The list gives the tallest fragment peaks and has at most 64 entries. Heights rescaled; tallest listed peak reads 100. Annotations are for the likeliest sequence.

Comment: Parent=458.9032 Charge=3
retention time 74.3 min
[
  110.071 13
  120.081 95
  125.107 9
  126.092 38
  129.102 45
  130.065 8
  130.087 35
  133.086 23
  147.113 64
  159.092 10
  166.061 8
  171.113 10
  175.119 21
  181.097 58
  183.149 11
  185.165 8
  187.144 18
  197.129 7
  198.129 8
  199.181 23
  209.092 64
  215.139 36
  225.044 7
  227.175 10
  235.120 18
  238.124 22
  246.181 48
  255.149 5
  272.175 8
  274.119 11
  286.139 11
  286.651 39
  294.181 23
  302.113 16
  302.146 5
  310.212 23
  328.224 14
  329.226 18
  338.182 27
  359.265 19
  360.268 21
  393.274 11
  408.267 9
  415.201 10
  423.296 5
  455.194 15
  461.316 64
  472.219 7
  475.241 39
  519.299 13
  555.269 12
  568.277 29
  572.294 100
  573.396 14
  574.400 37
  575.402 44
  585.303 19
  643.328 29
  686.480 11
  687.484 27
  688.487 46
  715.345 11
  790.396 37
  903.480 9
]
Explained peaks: y1 at 175.119 | y2 at 338.182 | y3 at 475.241 | y3++ at 238.124 | y4 at 572.294 | y4++ at 286.651 | y5 at 643.328 | y6 at 790.396 | y7 at 903.480 | b1 at 171.113 | b2 at 286.139 | b3 at 472.219 | b4 at 585.303 | y4-NH3 at 555.269 | b3-NH3 at 455.194 | b4-NH3 at 568.277 | b5-NH3 at 715.345 | int(DWL) at 415.201 | imm H at 110.071 | imm F at 120.081 | imm W at 159.092
Candidate peptides:
* [Acetyl]-KDWLFAPHYR	0.80

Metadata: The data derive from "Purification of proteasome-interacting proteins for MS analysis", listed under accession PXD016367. Source species: Homo sapiens. Experimental condition: strain: HCT116; material: cells; genotype: PSMD6-EGFP-3xFLAG knock-in (homozygous); treatment: formaldehyde cross-linking 0.2%; extract: anti-FLAG pull-down, FLAG peptide elution. Digest: trypsin. Fragmentation: HCD; instrument: Q Exactive.